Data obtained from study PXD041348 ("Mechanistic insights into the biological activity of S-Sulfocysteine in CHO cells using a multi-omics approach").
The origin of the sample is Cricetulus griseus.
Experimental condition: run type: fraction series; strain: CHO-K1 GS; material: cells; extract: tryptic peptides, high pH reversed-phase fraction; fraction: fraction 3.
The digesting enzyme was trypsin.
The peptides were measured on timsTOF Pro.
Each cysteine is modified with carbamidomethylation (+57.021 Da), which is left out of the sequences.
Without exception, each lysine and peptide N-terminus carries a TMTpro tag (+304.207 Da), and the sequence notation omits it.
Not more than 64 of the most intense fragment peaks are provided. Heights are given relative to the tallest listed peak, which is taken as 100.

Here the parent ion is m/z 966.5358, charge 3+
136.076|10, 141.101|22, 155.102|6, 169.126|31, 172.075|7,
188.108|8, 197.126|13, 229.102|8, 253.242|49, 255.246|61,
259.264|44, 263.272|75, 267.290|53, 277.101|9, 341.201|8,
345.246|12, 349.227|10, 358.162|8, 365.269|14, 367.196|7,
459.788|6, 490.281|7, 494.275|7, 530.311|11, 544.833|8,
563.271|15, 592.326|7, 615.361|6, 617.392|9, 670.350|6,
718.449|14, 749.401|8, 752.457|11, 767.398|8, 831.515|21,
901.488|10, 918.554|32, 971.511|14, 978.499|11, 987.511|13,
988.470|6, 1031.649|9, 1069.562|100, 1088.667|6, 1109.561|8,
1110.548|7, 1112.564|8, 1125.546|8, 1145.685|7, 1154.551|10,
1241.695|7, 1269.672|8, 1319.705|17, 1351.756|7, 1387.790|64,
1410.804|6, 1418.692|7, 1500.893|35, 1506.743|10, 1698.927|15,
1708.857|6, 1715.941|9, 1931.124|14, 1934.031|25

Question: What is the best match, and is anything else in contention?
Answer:
- ALQTLSLGGNQLQSIPAEIENLQR, probability 99%

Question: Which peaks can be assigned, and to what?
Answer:
m/z 530.311: y4
m/z 617.392: b3
m/z 718.449: b4
m/z 831.515: b5
m/z 901.488: y7
m/z 918.554: b6
m/z 1031.649: b7
m/z 1069.562: y9
m/z 1088.667: b8
m/z 1145.685: b9
m/z 1241.695: b10-H2O
m/z 1269.672: y11
m/z 1387.790: b11
m/z 1500.893: b12
m/z 1698.927: b14-NH3
m/z 1715.941: b14

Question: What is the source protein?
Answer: Leucine rich repeat containing 58 (Lrrc58, A0A3L7HRK6), residues 139 to 162.

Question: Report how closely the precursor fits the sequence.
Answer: The m/z should be 966.5387 in theory, so the error is -3.0 ppm.

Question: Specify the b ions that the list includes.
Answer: b3, b4, b5, b6, b7, b8, b9, b11, b12 and b14.

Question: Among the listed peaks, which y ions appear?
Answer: y4, y7, y9 and y11.